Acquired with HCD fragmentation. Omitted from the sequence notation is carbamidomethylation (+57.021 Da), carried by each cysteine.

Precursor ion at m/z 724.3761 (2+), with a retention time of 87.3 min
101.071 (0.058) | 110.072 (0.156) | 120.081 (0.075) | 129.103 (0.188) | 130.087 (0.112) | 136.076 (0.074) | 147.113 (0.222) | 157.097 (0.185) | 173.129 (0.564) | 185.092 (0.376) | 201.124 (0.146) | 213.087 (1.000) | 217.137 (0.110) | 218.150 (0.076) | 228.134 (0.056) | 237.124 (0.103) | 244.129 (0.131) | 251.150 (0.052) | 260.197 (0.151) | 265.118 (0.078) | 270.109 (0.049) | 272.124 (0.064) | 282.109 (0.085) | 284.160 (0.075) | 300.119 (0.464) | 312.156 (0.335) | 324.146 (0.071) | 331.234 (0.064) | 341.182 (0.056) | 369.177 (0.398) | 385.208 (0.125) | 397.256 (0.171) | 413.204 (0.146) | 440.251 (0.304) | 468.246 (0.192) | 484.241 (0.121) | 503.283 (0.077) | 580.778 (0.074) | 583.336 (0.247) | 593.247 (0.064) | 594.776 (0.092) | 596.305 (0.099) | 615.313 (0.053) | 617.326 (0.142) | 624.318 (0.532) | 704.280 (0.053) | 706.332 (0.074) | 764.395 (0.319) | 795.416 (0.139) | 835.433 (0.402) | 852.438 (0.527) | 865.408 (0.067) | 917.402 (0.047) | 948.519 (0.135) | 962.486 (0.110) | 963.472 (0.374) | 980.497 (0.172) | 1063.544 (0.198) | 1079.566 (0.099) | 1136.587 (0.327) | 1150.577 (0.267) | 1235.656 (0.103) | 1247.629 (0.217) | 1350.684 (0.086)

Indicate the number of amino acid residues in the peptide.
13 residues.

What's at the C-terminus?
It is lysine (K).

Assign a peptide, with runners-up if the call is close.
PDVGVQGPDWHLK (very likely)

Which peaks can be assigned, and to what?
m/z 147.113: y1 +K
m/z 260.197: y2 +L
m/z 397.256: y3 +H
m/z 583.336: y4 +W
m/z 795.416: y6 +PD
m/z 852.438: y7 +G
m/z 980.497: y8 +Q
m/z 1079.566: y9 +V
m/z 1136.587: y10 +G
m/z 1235.656: y11 +V
m/z 1350.684: y12 +D
m/z 213.087: b2 +PD
m/z 312.156: b3 +V
m/z 369.177: b4 +G
m/z 468.246: b5 +V
m/z 596.305: b6 +Q
m/z 865.408: b9 +GPD
m/z 594.776: b11++ +WH
m/z 129.103: y1-H2O
m/z 130.087: y1-NH3
m/z 962.486: y8-H2O
m/z 963.472: y8-NH3
m/z 185.092: a2
m/z 284.160: a3
m/z 341.182: a4
m/z 440.251: a5
m/z 157.097: internal VG
m/z 228.134: internal VQ
m/z 251.150: internal HL
m/z 270.109: internal GPD
m/z 272.124: internal DVG
m/z 324.146: internal WH
m/z 101.071: immonium Q
m/z 110.072: immonium H

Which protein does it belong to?
Neuroblast differentiation-associated protein AHNAK (AHNAK, Q09666), residues 2625 to 2637.